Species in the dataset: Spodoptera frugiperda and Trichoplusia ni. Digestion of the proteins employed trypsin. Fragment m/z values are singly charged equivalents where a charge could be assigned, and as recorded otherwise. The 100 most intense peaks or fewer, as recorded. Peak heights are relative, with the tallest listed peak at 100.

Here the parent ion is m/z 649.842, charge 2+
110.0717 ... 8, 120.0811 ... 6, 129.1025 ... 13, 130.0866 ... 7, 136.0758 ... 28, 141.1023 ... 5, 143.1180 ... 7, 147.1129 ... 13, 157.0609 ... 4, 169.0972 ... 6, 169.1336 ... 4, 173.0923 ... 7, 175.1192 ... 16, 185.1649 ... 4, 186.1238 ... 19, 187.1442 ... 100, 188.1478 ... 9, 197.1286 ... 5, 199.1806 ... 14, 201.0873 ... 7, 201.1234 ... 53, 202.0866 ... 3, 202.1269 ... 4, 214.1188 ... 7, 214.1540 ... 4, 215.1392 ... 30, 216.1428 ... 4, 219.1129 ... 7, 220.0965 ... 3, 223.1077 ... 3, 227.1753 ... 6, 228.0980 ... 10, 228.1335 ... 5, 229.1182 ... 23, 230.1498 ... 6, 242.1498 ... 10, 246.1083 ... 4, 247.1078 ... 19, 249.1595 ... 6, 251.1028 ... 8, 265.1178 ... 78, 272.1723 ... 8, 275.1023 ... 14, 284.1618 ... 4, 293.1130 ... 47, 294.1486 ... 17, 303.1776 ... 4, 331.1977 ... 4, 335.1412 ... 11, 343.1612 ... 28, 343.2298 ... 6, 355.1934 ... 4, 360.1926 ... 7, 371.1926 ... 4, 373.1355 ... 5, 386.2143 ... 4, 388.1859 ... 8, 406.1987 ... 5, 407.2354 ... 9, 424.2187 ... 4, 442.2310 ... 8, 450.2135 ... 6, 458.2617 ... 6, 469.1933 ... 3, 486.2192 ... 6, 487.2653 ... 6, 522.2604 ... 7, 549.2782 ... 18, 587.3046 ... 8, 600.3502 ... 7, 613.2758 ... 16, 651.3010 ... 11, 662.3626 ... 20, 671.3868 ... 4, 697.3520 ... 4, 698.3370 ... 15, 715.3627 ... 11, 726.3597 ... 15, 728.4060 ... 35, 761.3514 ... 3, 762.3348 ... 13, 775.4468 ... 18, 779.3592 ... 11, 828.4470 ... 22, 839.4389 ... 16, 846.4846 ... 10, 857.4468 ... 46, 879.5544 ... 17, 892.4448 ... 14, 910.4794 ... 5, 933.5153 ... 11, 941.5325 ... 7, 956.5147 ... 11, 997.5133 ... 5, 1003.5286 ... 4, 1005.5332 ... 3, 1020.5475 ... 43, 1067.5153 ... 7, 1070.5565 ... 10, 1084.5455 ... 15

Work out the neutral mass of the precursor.
Subtract 1.00728 from the m/z and multiply the result by 2: 1297.669 Da.

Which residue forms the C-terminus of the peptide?
Arginine, i.e. R.

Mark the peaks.
136.08 [imm(Y)], 175.12 [y1], 187.14 [a2], 188.15 [a2 isotope], 197.13 [b2-18], 215.14 [b2], 216.14 [b2 isotope], 228.10 [int(SSA-18)], 246.11 [int(SSA)], 284.16 [b3-18], 303.18 [y2], 371.19 [b4-18], 386.21 [y3-64], 442.23 [b5-18], 450.21 [y3], 549.28 [y4-64], 613.28 [y4], 662.36 [y5-64], 726.36 [y5], 775.45 [y6-64], 839.44 [y6], 846.48 [y7-64], 910.48 [y7], 933.52 [y8-64], 997.51 [y8], 1020.55 [y9-64], 1067.52 [y9-17], 1084.55 [y9]

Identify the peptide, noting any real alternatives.
TLSSALLYM[Oxidation]QR [almost certain]

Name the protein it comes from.
Eukaryotic translation initiation factor 3 subunit L (LOC118272766, A0A2H1X138, Spodoptera frugiperda), residues 306 to 316 (other genes whose proteins hold it: 1).

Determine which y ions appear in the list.
y1, y2, y3, y4, y5, y6, y7, y8 and y9.

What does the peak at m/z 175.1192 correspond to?
Ion: y1. m/z: 175.1192. Corresponds to the last residue (R), charge 1+.